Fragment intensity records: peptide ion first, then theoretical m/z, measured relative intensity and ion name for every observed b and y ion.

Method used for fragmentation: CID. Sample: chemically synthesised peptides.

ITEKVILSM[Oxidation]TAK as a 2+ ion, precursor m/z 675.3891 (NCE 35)
mz:215.14 int:2 [b2] | mz:218.15 int:1 [y2] | mz:319.20 int:4 [y3] |
mz:344.18 int:3 [b3] | mz:390.22 int:1 [y7++] | mz:399.26 int:1 [b7++] |
mz:442.78 int:1 [b8++] | mz:466.23 int:7 [y4] | mz:472.28 int:16 [b4] |
mz:503.80 int:14 [y9++] | mz:516.29 int:1 [b9++] | mz:553.27 int:51 [y5] |
mz:566.82 int:1 [b10++] | mz:568.32 int:17 [y10++] | mz:571.34 int:42 [b5] |
mz:602.34 int:11 [b11++] | mz:618.85 int:23 [y11++] | mz:666.35 int:100 [y6] |
mz:684.43 int:15 [b6] | mz:779.43 int:90 [y7] | mz:797.51 int:23 [b7] |
mz:878.50 int:62 [y8] | mz:884.55 int:6 [b8] | mz:1006.60 int:11 [y9] |
mz:1031.58 int:2 [b9] | mz:1132.63 int:2 [b10] | mz:1135.64 int:7 [y10] |
mz:1203.67 int:5 [b11] | mz:1236.69 int:1 [y11]

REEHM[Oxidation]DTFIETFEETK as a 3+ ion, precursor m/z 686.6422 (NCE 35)
mz:208.10 int:1 [b3++] | mz:248.16 int:10 [y2] | mz:276.63 int:10 [b4++] |
mz:286.15 int:4 [b2] | mz:327.16 int:1 [y5++] | mz:350.15 int:11 [b5++] |
mz:377.20 int:7 [y3] | mz:407.66 int:37 [b6++] | mz:415.19 int:7 [b3] |
mz:442.21 int:1 [y7++] | mz:458.18 int:40 [b7++] | mz:498.75 int:6 [y8++] |
mz:506.25 int:10 [y4] | mz:531.72 int:86 [b8++] | mz:552.25 int:31 [b4] |
mz:572.28 int:6 [y9++] | mz:588.26 int:68 [b9++] | mz:622.81 int:5 [y10++] |
mz:652.78 int:42 [b10++] | mz:653.31 int:69 [y5] | mz:699.29 int:3 [b5] |
mz:703.31 int:17 [b11++] | mz:754.36 int:68 [y6] | mz:776.84 int:5 [b12++] |
mz:814.31 int:8 [b6] | mz:822.37 int:5 [y13++] | mz:841.36 int:15 [b13++] |
mz:883.40 int:100 [y7] | mz:886.89 int:2 [y14++] | mz:905.88 int:44 [b14++] |
mz:915.36 int:9 [b7] | mz:951.41 int:3 [y15++] | mz:956.41 int:12 [b15++] |
mz:996.49 int:70 [y8] | mz:1062.43 int:13 [b8] | mz:1143.56 int:30 [y9] |
mz:1175.52 int:6 [b9] | mz:1244.60 int:12 [y10] | mz:1304.56 int:2 [b10] |
mz:1359.63 int:6 [y11] | mz:1405.61 int:1 [b11] | mz:1506.67 int:1 [y12] |
mz:1552.67 int:1 [b12]

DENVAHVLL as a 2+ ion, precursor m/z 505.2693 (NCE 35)
mz:241.16 int:1 [y4++] | mz:245.08 int:36 [b2] | mz:245.19 int:36 [y2] |
mz:326.21 int:1 [y6++] | mz:333.65 int:1 [b6++] | mz:344.25 int:3 [y3] |
mz:359.12 int:11 [b3] | mz:383.18 int:10 [b7++] | mz:383.23 int:10 [y7++] |
mz:439.72 int:100 [b8++] | mz:447.76 int:3 [y8++] | mz:458.19 int:26 [b4] |
mz:481.31 int:12 [y4] | mz:529.23 int:5 [b5] | mz:552.35 int:52 [y5] |
mz:651.42 int:10 [y6] | mz:666.28 int:8 [b6] | mz:765.35 int:83 [b7] |
mz:765.46 int:83 [y7] | mz:878.44 int:75 [b8] | mz:894.50 int:1 [y8]

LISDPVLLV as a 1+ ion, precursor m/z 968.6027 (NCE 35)
mz:314.21 int:1 [b3] | mz:344.25 int:1 [y3] | mz:429.23 int:2 [b4] |
mz:443.32 int:1 [y4] | mz:526.29 int:1 [b5] | mz:540.38 int:14 [y5] |
mz:625.36 int:29 [b6] | mz:655.40 int:5 [y6] | mz:738.44 int:70 [b7] |
mz:742.43 int:3 [y7] | mz:851.52 int:100 [b8] | mz:855.52 int:1 [y8]

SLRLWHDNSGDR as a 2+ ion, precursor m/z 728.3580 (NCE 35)
mz:290.15 int:1 [y2] | mz:332.14 int:1 [y6++] | mz:347.17 int:1 [y3] |
mz:357.22 int:8 [b3] | mz:397.23 int:1 [b6++] | mz:400.67 int:1 [y7++] |
mz:434.20 int:2 [y4] | mz:454.74 int:2 [b7++] | mz:470.31 int:3 [b4] |
mz:493.71 int:1 [y8++] | mz:511.76 int:2 [b8++] | mz:548.24 int:85 [y5] |
mz:550.25 int:3 [y9++] | mz:555.28 int:2 [b9++] | mz:583.79 int:1 [b10++] |
mz:628.30 int:9 [y10++] | mz:641.30 int:9 [b11++] | mz:656.39 int:8 [b5] |
mz:663.27 int:16 [y6] | mz:684.84 int:4 [y11++] | mz:793.45 int:9 [b6] |
mz:800.33 int:12 [y7] | mz:908.47 int:100 [b7] | mz:986.41 int:11 [y8] |
mz:1022.52 int:3 [b8] | mz:1099.49 int:14 [y9] | mz:1109.55 int:1 [b9] |
mz:1166.57 int:1 [b10] | mz:1255.59 int:1 [y10] | mz:1281.60 int:44 [b11]

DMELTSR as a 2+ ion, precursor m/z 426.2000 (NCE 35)
mz:175.12 int:13 [y1] | mz:238.65 int:1 [y4++] | mz:247.07 int:40 [b2] |
mz:262.15 int:19 [y2] | mz:303.17 int:5 [y5++] | mz:363.20 int:43 [y3] |
mz:368.69 int:15 [y6++] | mz:376.12 int:38 [b3] | mz:476.28 int:62 [y4] |
mz:489.20 int:29 [b4] | mz:590.25 int:9 [b5] | mz:605.33 int:100 [y5] |
mz:677.28 int:3 [b6] | mz:736.37 int:1 [y6]

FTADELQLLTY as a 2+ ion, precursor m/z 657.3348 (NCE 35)
mz:249.12 int:6 [b2] | mz:283.13 int:67 [y2] | mz:396.21 int:16 [y3] |
mz:435.19 int:4 [b4] | mz:509.30 int:38 [y4] | mz:564.23 int:30 [b5] |
mz:637.36 int:42 [y5] | mz:677.31 int:28 [b6] | mz:750.44 int:33 [y6] |
mz:805.37 int:40 [b7] | mz:879.48 int:5 [y7] | mz:918.46 int:29 [b8] |
mz:994.51 int:2 [y8] | mz:1031.54 int:100 [b9] | mz:1132.59 int:54 [b10]

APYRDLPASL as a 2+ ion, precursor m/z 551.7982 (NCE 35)
mz:169.10 int:4 [b2] | mz:219.13 int:29 [y2] | mz:290.17 int:1 [y3] |
mz:302.15 int:1 [b5++] | mz:332.16 int:1 [b3] | mz:358.69 int:1 [b6++] |
mz:386.22 int:2 [y7++] | mz:387.22 int:66 [y4] | mz:407.22 int:17 [b7++] |
mz:442.73 int:26 [b8++] | mz:467.75 int:3 [y8++] | mz:486.25 int:86 [b9++] |
mz:488.26 int:3 [b4] | mz:500.31 int:5 [y5] | mz:516.28 int:14 [y9++] |
mz:603.29 int:6 [b5] | mz:615.33 int:1 [y6] | mz:716.37 int:100 [b6] |
mz:771.44 int:2 [y7] | mz:813.43 int:3 [b7] | mz:884.46 int:60 [b8] |
mz:934.50 int:4 [y8] | mz:971.49 int:11 [b9] | mz:1031.55 int:1 [y9]

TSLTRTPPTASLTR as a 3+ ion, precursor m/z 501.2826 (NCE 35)
mz:175.12 int:1 [y1] | mz:189.09 int:20 [b2] | mz:195.13 int:1 [y3++] |
mz:238.65 int:1 [y4++] | mz:274.16 int:1 [y5++] | mz:276.17 int:4 [y2] |
mz:280.16 int:3 [b5++] | mz:302.17 int:3 [b3] | mz:324.69 int:1 [y6++] |
mz:330.69 int:8 [b6++] | mz:373.21 int:2 [y7++] | mz:389.25 int:6 [y3] |
mz:403.22 int:2 [b4] | mz:421.74 int:63 [y8++] | mz:427.74 int:6 [b8++] |
mz:472.26 int:9 [y9++] | mz:476.28 int:19 [y4] | mz:478.26 int:12 [b9++] |
mz:513.78 int:9 [b10++] | mz:547.32 int:11 [y5] | mz:550.31 int:7 [y10++] |
mz:557.30 int:4 [b11++] | mz:559.32 int:7 [b5] | mz:600.84 int:22 [y11++] |
mz:613.84 int:3 [b12++] | mz:648.37 int:100 [y6] | mz:657.38 int:56 [y12++] |
mz:660.37 int:37 [b6] | mz:664.36 int:2 [b13++] | mz:700.90 int:7 [y13++] |
mz:745.42 int:13 [y7] | mz:757.42 int:1 [b7] | mz:842.47 int:4 [y8] |
mz:854.47 int:1 [b8] | mz:943.52 int:1 [y9] | mz:955.52 int:1 [b9] |
mz:1026.56 int:1 [b10] | mz:1113.59 int:1 [b11]

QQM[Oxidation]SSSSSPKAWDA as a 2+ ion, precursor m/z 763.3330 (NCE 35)
mz:257.12 int:3 [b2] | mz:391.16 int:10 [y3] | mz:404.16 int:3 [b3] |
mz:431.21 int:1 [y8++] | mz:462.20 int:6 [y4] | mz:491.19 int:1 [b4] |
mz:518.24 int:1 [y10++] | mz:532.74 int:1 [b10++] | mz:568.26 int:3 [b11++] |
mz:578.22 int:4 [b5] | mz:590.29 int:12 [y5] | mz:635.27 int:13 [y12++] |
mz:661.30 int:31 [b12++] | mz:665.26 int:5 [b6] | mz:687.35 int:100 [y6] |
mz:699.30 int:14 [y13++] | mz:718.81 int:98 [b13++] | mz:752.29 int:3 [b7] |
mz:774.38 int:27 [y7] | mz:839.32 int:10 [b8] | mz:861.41 int:30 [y8] |
mz:936.37 int:1 [b9] | mz:948.44 int:37 [y9] | mz:1035.47 int:17 [y10] |
mz:1064.47 int:7 [b10] | mz:1122.51 int:24 [y11] | mz:1135.50 int:10 [b11] |
mz:1269.54 int:14 [y12] | mz:1321.58 int:1 [b12] | mz:1397.60 int:1 [y13]

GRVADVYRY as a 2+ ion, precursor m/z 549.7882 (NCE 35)
mz:182.08 int:1 [y1] | mz:214.13 int:5 [b2] | mz:250.13 int:1 [b5++] |
mz:299.67 int:1 [b6++] | mz:300.66 int:1 [y4++] | mz:313.20 int:1 [b3] |
mz:338.18 int:3 [y2] | mz:358.17 int:1 [y5++] | mz:381.20 int:1 [b7++] |
mz:384.24 int:3 [b4] | mz:393.69 int:1 [y6++] | mz:443.23 int:1 [y7++] |
mz:459.25 int:26 [b8++] | mz:499.26 int:100 [b5] | mz:501.25 int:7 [y3] |
mz:521.28 int:3 [y8++] | mz:598.33 int:14 [b6] | mz:600.31 int:84 [y4] |
mz:715.34 int:10 [y5] | mz:761.39 int:13 [b7] | mz:786.38 int:14 [y6] |
mz:885.45 int:15 [y7] | mz:917.50 int:1 [b8] | mz:1041.55 int:1 [y8]

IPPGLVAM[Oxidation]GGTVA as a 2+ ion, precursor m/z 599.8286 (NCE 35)
mz:189.12 int:5 [y2] | mz:211.14 int:1 [b2] | mz:290.17 int:1 [y3] |
mz:308.20 int:1 [b3] | mz:347.19 int:1 [y4] | mz:365.22 int:2 [b4] |
mz:404.21 int:8 [y5] | mz:478.30 int:24 [b5] | mz:551.25 int:24 [y6] |
mz:577.37 int:100 [b6] | mz:622.29 int:30 [y7] | mz:648.41 int:14 [b7] |
mz:721.35 int:27 [y8] | mz:795.44 int:18 [b8] | mz:834.44 int:5 [y9] |
mz:852.46 int:3 [b9] | mz:891.46 int:1 [y10] | mz:909.49 int:5 [b10] |
mz:988.51 int:1 [y11] | mz:1010.53 int:48 [b11] | mz:1085.57 int:1 [y12] |
mz:1109.60 int:1 [b12]

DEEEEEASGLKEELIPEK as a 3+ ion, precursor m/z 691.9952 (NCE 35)
mz:245.08 int:14 [b2] | mz:276.16 int:1 [y2] | mz:300.19 int:1 [y5++] |
mz:373.21 int:9 [y3] | mz:374.12 int:7 [b3] | mz:429.23 int:1 [y7++] |
mz:486.29 int:9 [y4] | mz:493.28 int:10 [y8++] | mz:503.16 int:4 [b4] |
mz:549.82 int:2 [y9++] | mz:578.33 int:7 [y10++] | mz:599.38 int:6 [y5] |
mz:609.26 int:14 [b11++] | mz:621.85 int:8 [y11++] | mz:632.20 int:4 [b5] |
mz:657.37 int:16 [y12++] | mz:673.78 int:19 [b12++] | mz:721.89 int:14 [y13++] |
mz:728.42 int:3 [y6] | mz:738.30 int:3 [b13++] | mz:761.25 int:3 [b6] |
mz:786.41 int:32 [y14++] | mz:794.85 int:6 [b14++] | mz:832.28 int:3 [b7] |
mz:850.93 int:53 [y15++] | mz:851.39 int:53 [b15++] | mz:857.46 int:6 [y7] |
mz:915.45 int:100 [y16++] | mz:919.32 int:2 [b8] | mz:964.44 int:2 [b17++] |
mz:976.34 int:2 [b9] | mz:979.98 int:1 [y17++] | mz:985.56 int:3 [y8] |
mz:1089.42 int:5 [b10] | mz:1098.64 int:1 [y9] | mz:1155.66 int:1 [y10] |
mz:1217.52 int:2 [b11] | mz:1346.56 int:1 [b12] | mz:1475.60 int:1 [b13] |
mz:1571.82 int:1 [y14] | mz:1588.69 int:1 [b14]

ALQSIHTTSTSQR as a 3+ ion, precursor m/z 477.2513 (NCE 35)
mz:175.12 int:1 [y1] | mz:185.13 int:9 [b2] | mz:195.61 int:1 [y3++] |
mz:246.13 int:1 [y4++] | mz:289.65 int:1 [y5++] | mz:303.18 int:1 [y2] |
mz:313.19 int:3 [b3] | mz:325.68 int:1 [b6++] | mz:340.17 int:1 [y6++] |
mz:376.21 int:1 [b7++] | mz:390.21 int:3 [y3] | mz:400.22 int:1 [b4] |
mz:426.73 int:4 [b8++] | mz:459.23 int:4 [y8++] | mz:470.25 int:1 [b9++] |
mz:491.26 int:3 [y4] | mz:513.30 int:1 [b5] | mz:515.77 int:4 [y9++] |
mz:520.77 int:1 [b10++] | mz:559.28 int:21 [y10++] | mz:564.29 int:1 [b11++] |
mz:578.29 int:5 [y5] | mz:623.31 int:100 [y11++] | mz:628.32 int:1 [b12++] |
mz:650.36 int:1 [b6] | mz:679.34 int:1 [y6] | mz:679.85 int:1 [y12++] |
mz:751.41 int:1 [b7] | mz:780.38 int:1 [y7] | mz:852.46 int:1 [b8] |
mz:917.44 int:1 [y8] | mz:939.49 int:1 [b9] | mz:1030.53 int:1 [y9] |
mz:1040.54 int:1 [b10]